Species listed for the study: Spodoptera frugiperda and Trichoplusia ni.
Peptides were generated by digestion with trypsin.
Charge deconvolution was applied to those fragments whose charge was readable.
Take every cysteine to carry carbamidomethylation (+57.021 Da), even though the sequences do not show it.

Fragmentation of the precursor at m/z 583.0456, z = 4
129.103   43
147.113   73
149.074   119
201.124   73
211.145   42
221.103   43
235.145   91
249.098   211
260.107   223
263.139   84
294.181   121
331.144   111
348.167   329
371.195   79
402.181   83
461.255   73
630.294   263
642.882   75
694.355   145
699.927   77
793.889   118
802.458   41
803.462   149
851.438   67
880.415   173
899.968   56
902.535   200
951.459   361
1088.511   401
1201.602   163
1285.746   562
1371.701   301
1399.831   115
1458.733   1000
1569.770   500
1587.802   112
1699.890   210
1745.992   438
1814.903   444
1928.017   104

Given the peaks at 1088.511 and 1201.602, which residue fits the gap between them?
The two peaks differ by 113.091; this matches leucine or isoleucine (L/I), residue mass 113.084.

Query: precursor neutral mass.
Using (m/z − 1.00728) × 4, the mass is 2328.153 Da.

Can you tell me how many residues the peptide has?
The peptide is 21 residues long.

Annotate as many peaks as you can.
mz,ion
147.11,y1
294.18,y2
694.36,y5
880.42,y7
951.46,y8
1088.51,y9
1201.60,y10
1371.70,y12
1458.73,y13
1699.89,y15
1814.90,y16
260.11,b2
331.14,b3
402.18,b4
630.29,b6
129.10,y1-H2O
1569.77,y14-NH3
371.20,AALD internal

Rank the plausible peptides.
MQAALDLQSGILHAADERDFK, confident

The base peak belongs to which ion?
Identity of m/z 1458.733: y13 - the last 13 residues (SGILHAADERDFK), charge 1+.